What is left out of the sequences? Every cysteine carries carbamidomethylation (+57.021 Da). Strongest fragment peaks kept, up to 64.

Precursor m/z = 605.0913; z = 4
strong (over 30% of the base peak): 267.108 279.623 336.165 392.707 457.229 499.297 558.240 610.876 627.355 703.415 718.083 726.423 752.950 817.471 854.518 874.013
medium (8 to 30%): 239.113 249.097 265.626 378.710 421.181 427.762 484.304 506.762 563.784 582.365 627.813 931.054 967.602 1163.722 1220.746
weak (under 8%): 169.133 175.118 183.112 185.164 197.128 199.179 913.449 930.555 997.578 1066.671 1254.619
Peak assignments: 175.118 = y1 +R, 499.297 = y4 +PNL, 627.355 = y5 +Q, 726.423 = y6 +V, 854.518 = y7 +K, 427.762 = y7++, 967.602 = y8 +L, 484.304 = y8++, 1066.671 = y9 +V, 1163.722 = y10 +P, 582.365 = y10++, 1220.746 = y11 +G, 610.876 = y11++, 703.415 = y13++ +NA, 752.950 = y14++ +V, 817.471 = y15++ +E, 874.013 = y16++ +I, 930.555 = y17++ +L, 267.108 = b2 +HE, 421.181 = b4 +PG, 558.240 = b5 +H, 279.623 = b5++, 336.165 = b6++ +L, 392.707 = b7++ +I, 913.449 = b8 +E, 457.229 = b8++, 506.762 = b9++ +V, 563.784 = b10++ +N, 1254.619 = b12 +AG, 627.813 = b12++, 249.097 = b2-H2O, 239.113 = a2, 169.133 = PV-CO internal, 197.128 = PV internal
ID: HEPGHLIEVNAGPVLKVQPNLR
Posterior probability: 0.99
Modified residues: none | Elemental formula: C108H177N33O30 | Calculated mass: 2416.3339 Da | Mass error: +0.9 ppm | Explained intensity: 91% | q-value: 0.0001 | Taxon: Mycolicibacterium smegmatis | Measured neutral mass: 2416.336 Da

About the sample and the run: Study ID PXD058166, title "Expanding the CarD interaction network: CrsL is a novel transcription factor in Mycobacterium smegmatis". The sample comes from Mycolicibacterium smegmatis. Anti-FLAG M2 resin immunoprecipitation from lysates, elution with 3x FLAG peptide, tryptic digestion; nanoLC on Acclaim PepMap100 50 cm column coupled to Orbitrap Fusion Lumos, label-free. Protein digestion was performed with trypsin. Instrument used: Orbitrap Fusion Lumos. Fragmentation used: HCD.